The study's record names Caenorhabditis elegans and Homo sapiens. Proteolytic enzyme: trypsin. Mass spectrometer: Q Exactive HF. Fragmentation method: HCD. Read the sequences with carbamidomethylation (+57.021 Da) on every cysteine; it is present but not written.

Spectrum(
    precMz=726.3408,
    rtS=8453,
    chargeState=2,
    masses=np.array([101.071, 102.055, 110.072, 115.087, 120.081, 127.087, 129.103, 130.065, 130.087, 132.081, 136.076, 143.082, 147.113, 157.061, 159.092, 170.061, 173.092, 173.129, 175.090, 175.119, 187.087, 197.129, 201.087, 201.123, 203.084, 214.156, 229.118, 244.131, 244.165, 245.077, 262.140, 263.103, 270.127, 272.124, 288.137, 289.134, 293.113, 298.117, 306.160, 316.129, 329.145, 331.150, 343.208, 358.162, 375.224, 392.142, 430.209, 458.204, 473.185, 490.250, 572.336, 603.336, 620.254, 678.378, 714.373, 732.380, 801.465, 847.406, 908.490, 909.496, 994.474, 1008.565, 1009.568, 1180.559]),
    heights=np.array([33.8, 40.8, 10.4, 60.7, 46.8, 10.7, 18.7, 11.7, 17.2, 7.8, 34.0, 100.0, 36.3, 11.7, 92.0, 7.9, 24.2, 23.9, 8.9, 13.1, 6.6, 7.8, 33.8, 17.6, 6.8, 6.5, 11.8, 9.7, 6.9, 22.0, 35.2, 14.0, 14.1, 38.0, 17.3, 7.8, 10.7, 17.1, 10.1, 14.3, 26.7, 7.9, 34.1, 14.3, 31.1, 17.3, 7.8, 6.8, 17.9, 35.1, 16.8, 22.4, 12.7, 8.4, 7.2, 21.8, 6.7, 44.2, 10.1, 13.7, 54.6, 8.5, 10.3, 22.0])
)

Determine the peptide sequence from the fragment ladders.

Converting the precursor at m/z 726.3408 (2+) to neutral mass gives 1450.667 Da.

Starting from water plus a proton (19.018), the y series reads from the C-terminus:
y1 147.113: +128.095 = K
y2 262.140: +115.027 = D
y3 375.224: +113.084 = L/I
y4 490.250: +115.026 = D
y5 603.336: +113.086 = L/I
y6 732.380: +129.044 = E
y7 847.406: +115.026 = D
y8 994.474: +147.068 = F
y9 1180.559: +186.085 = W
From the final y ion to the full peptide (MH+): 271.12 = a gap that could be D + R

b series, read from the N-terminus, beginning at a proton (1.007):
b2 143.082: +142.075 = tentatively A + A
b3 272.124: +129.042 = E
b4 458.204: +186.080 = W

Putting the steps together: <gap 142.075>EWFDELDLDK. This is not a full sequence. L stands for leucine or isoleucine, which have the same mass.

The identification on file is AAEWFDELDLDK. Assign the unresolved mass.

142.075: AA, 142.074 by calculation
Calculated mass 1450.662 Da; observed 1450.667 Da.

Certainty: high
Explained peaks: y1+ (147.113); y2+ (262.140); y3+ (375.224); y4+ (490.250); y5+ (603.336); y6+ (732.380); y7+ (847.406); y8+ (994.474); y9+ (1180.559); b2+ (143.082); b3+ (272.124); b4+ (458.204); y1-H2O+ (129.103); y1-NH3+ (130.087); y6-H2O+ (714.373); a2+ (115.087); a3+ (244.131); a4+ (430.209); AE-CO internal (173.092); AE internal (201.087); LD-CO internal (201.123); LD internal (229.118); DE internal (245.077); FD internal (263.103); EW-CO internal (288.137); EW-H2O internal (298.117); EW internal (316.129); DEL internal (358.162); DELD internal (473.185); E immonium (102.055); F immonium (120.081); W immonium (159.092)